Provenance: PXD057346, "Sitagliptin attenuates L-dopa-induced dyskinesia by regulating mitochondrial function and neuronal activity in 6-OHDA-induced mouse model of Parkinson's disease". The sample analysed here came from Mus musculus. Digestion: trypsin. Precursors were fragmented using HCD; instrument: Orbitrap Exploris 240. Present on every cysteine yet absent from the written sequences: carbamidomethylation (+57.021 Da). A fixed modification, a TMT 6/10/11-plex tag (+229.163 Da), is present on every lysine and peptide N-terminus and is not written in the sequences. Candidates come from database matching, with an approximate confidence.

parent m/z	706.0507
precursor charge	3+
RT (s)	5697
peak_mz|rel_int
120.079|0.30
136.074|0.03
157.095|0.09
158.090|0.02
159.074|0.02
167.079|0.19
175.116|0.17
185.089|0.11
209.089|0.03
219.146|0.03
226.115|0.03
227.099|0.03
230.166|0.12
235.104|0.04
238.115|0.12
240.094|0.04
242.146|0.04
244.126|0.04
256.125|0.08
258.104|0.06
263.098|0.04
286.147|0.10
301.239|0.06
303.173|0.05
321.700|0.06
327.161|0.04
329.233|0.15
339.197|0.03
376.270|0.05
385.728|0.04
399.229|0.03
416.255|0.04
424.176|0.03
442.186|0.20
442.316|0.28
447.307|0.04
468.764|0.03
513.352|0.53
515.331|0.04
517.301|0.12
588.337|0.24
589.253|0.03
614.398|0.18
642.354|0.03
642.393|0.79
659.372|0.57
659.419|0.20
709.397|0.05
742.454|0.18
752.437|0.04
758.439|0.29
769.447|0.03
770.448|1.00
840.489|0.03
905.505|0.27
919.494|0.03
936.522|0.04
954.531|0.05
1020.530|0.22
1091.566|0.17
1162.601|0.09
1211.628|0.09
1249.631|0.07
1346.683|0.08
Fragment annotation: 770.448 b5; 642.393 b4; 659.372 y6; 513.352 b3; 120.079 immonium F; 758.439 y7; 442.316 b2; 905.505 y8; 588.337 y5; 1020.530 y9; 442.186 int. EQPS; 167.079 int. PS-H2O; 742.454 a5; 1091.566 y10; 175.116 y1; 329.233 b1; 230.166 intact tag; 238.115 int. PSA-H2O; 517.301 y4; 185.089 int. PS; 286.147 y2-NH3; 1162.601 y11; 157.095 int. PS-CO; 1211.628 b10; 1346.683 y13; 256.125 int. PSA; 1249.631 y12; 258.104 int. EQ; 301.239 a1; 303.173 y2; 954.531 b7; 416.255 y3; 936.522 b7-H2O; 240.094 int. EQ-H2O; 244.126 int. AAT; 327.161 int. PSAA; 263.098 int. DF; 235.104 int. DF-CO; 242.146 int. LQ; 752.437 b5-H2O; 399.229 y3-NH3; 226.115 int. QP; 589.253 int. PSAADF; 158.090 y1-NH3; 159.074 int. SA
Leading candidate: VLAEQPSAADFVAATLQR
How sure: 99%
Competing matches: nothing close
Calculated mass: 2115.1527 Da
Explained intensity: 88%
Neutral mass: 2115.130 Da
Order taken from the database: none
Probable co-eluting peptide: ALTVPELTQQVFDAK (3+, m/z 706.74): 376.270 y1; 447.307 y2; 515.331 b3; 614.398 b4; 709.397 y4; 840.489 b6